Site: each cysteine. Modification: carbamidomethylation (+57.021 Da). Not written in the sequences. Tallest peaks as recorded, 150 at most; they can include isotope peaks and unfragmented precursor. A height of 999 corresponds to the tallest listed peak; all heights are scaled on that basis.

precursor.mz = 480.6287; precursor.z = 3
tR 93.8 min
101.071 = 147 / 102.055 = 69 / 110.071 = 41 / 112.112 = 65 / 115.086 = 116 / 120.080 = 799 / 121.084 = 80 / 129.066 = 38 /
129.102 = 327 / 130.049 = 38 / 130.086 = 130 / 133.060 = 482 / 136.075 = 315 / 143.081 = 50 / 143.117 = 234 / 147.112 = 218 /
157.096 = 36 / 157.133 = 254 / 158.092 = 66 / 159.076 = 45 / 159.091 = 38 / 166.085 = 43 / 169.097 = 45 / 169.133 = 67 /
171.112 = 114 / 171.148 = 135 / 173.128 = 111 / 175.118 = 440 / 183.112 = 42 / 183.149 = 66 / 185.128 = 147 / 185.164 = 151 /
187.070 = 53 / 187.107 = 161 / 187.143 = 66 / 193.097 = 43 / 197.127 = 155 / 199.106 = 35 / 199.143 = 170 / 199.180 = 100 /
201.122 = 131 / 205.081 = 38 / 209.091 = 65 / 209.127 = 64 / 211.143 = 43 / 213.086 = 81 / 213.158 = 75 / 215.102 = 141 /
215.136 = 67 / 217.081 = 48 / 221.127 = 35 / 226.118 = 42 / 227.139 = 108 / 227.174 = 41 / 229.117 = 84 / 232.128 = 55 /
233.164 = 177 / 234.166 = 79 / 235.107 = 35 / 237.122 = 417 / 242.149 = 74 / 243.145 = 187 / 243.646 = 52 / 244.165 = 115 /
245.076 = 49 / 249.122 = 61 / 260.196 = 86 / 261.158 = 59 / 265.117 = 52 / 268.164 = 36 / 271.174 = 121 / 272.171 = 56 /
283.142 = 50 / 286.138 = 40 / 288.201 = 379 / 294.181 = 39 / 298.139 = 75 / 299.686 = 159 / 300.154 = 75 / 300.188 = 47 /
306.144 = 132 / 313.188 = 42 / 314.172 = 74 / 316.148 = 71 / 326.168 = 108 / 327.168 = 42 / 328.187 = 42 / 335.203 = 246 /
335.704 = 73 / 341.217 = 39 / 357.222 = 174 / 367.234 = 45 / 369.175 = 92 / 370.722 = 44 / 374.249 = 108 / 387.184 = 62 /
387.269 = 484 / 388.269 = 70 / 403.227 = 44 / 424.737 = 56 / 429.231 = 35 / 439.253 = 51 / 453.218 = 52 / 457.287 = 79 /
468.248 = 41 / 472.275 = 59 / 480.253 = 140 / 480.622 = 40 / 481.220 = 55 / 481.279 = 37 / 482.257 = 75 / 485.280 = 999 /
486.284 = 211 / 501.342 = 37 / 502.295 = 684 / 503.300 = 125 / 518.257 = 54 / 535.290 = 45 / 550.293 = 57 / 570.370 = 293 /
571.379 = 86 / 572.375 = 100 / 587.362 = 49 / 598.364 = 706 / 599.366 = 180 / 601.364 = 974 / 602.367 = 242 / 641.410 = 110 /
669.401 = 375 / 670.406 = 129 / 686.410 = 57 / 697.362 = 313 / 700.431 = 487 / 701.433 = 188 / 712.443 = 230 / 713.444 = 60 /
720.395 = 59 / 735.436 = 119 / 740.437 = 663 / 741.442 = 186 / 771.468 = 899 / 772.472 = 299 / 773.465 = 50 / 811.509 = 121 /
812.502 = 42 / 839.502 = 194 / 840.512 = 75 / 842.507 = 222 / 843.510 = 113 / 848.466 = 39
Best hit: RTVQIAAVVDVIR
Estimated probability: 0.99
Runners-up: n/a
Formula: C63H114N20O18
Theoretical neutral mass: 1438.8620 Da
Precursor mass error: +1.6 ppm
Intensity explained: 63%
Bonds covered: 10 of 12
Protein match: Prolactin-inducible protein (PIP, P12273)
Organism: Homo sapiens
Neutral mass: 1438.864 Da
Peptide ends: one end was not made by the enzyme
Annotation:
- imm Q, 101.071
- int AA-CO, 115.086
- int AA, 143.081
- int AV-CO, 143.117
- int IA-CO, 157.133
- y1-NH3, 158.092
- int AV, 171.112
- int VV-CO, 171.148
- int TV-CO, 173.128
- y1, 175.118
- int TV-H2O, 183.112
- int IA, 185.128
- int VI-CO, 185.164
- int VD-CO, 187.107
- int VV, 199.143
- int TV, 201.122
- int VI, 213.158
- int VD, 215.102
- int QI, 242.149
- b4++, 243.145
- b4++ M+1, 243.646
- y2-NH3, 271.174
- y2, 288.201
- b5++, 299.686
- b5++ M+1, 300.188
- int QIA, 313.188
- int DVI, 328.187
- b6++, 335.203
- b6++ M+1, 335.704
- int VQI, 341.217
- b3, 357.222
- b7++, 370.722
- y3, 387.269
- y3 M+1, 388.269
- a4, 457.287
- precursor+++, 480.622
- b4, 485.280
- b4 M+1, 486.284
- y4, 502.295
- y4 M+1, 503.300
- a5, 570.370
- a5 M+1, 571.379
- b5, 598.364
- b5 M+1, 599.366
- y5, 601.364
- y5 M+1, 602.367
- a6, 641.410
- b6, 669.401
- b6 M+1, 670.406
- y6, 700.431
- y6 M+1, 701.433
- a7, 712.443
- a7 M+1, 713.444
- b7, 740.437
- b7 M+1, 741.442
- y7, 771.468
- y7 M+1, 772.472
- a8, 811.509
- b8, 839.502
- b8 M+1, 840.512
- y8, 842.507
- y8 M+1, 843.510

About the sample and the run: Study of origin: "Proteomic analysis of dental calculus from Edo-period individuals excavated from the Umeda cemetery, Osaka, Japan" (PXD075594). The sample analysed here came from Homo sapiens. Palaeoproteomic analysis of dental calculus from premodern commoners buried in an urban cemetery, used to identify dietary proteins and assess the accessibility of food items. Calculus from each individual was extracted separately, and EDTA and pellet fractions were analysed by LC-MS/MS alongside bone collagen stable isotope analysis. Sample details: material: dental calculus (archaeological). Enzyme used for proteolysis: trypsin. Precursors were fragmented using HCD; instrument: Q Exactive Plus.